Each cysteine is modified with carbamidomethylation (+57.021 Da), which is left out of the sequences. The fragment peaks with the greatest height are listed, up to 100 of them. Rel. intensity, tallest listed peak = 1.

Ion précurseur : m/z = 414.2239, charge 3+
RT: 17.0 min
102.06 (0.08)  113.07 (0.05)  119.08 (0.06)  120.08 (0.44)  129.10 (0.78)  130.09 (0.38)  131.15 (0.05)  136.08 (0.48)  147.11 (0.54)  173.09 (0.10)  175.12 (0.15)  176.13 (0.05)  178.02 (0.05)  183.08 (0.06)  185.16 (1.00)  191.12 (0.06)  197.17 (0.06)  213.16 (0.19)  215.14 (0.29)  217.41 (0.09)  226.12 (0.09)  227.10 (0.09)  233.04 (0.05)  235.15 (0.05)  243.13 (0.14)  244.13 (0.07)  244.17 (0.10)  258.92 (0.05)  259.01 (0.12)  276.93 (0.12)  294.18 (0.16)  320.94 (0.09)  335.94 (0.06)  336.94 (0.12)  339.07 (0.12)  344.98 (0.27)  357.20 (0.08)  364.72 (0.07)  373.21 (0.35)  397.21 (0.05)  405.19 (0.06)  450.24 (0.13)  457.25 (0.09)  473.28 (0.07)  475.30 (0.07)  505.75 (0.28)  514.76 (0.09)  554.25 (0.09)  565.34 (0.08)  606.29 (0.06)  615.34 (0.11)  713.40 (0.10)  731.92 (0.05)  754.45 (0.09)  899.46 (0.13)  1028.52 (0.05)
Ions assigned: 147.11 [y1], 294.18 [y2], 457.25 [y3], 713.40 [y5], 357.20 [y5^2], 899.46 [y7], 450.24 [y7^2], 514.76 [y8^2], 213.16 [b2], 129.10 [y1-H2O], 130.09 [y1-NH3], 505.75 [y8-H2O^2], 185.16 [a2], 215.14 [internal-LE-CO], 243.13 [internal-LE], 102.06 [Imm-E], 120.08 [Imm-F], 136.08 [Imm-Y]
Suggested sequence: VLEADKQYFK, near certain
PTMs: none
Formula: C58H89N13O17
Mass error: -0.1 ppm
Explained intensity: 61%
Bond coverage: 6 of 9

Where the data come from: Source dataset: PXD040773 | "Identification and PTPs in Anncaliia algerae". The sample is from Anncaliia algerae. The digesting enzyme was trypsin. Spectra were acquired by HCD fragmentation; the instrument was Q Exactive HF.